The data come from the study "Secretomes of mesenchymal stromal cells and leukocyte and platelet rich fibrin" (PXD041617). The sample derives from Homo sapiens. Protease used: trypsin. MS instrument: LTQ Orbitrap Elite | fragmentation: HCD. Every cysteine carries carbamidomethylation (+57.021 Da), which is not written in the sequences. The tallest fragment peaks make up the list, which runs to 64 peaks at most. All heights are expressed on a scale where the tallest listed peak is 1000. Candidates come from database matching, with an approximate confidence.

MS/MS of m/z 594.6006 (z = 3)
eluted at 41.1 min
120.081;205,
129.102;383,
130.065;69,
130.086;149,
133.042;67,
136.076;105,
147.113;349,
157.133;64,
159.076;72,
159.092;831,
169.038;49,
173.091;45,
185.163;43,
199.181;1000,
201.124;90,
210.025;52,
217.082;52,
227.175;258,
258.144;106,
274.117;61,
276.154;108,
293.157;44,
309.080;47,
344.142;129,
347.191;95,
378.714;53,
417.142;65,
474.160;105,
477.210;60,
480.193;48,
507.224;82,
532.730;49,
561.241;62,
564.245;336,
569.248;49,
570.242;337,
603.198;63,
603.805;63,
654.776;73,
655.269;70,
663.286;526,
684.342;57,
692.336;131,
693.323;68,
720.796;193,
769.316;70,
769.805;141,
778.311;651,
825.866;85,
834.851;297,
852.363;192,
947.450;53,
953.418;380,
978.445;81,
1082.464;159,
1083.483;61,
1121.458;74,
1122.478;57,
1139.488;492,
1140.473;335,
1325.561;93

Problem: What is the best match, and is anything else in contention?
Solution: ILDDWGETCKGCAEK
Est. probability: 0.99
Other possibilities: nothing close

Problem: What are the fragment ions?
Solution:
mz,ion
199.181,a2+
159.092,imm. W
778.311,y13++
663.286,y11++
1139.488,y10+
129.102,y1-H2O+
953.418,y8+
147.113,y1+
570.242,y10++
564.245,y5+
834.851,y14++
227.175,b2+
720.796,y12++
852.363,y7+
1082.464,y9+
130.086,y1-NH3+
769.805,y13-NH3++
692.336,y6+
344.142,internal-LDD
276.154,y2+
258.144,y2-H2O+
474.160,internal-DDWG
347.191,y3+
1325.561,y11+
507.224,y4+
1121.458,y10-H2O+
654.776,y11-NH3++
769.316,y13-H2O++
133.042,imm. C(cam)
417.142,internal-DDW
561.241,y10-H2O++
274.117,y5-NH3++
477.210,y8++
532.730,y9-H2O++

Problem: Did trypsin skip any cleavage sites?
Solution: After K10; 1 in total.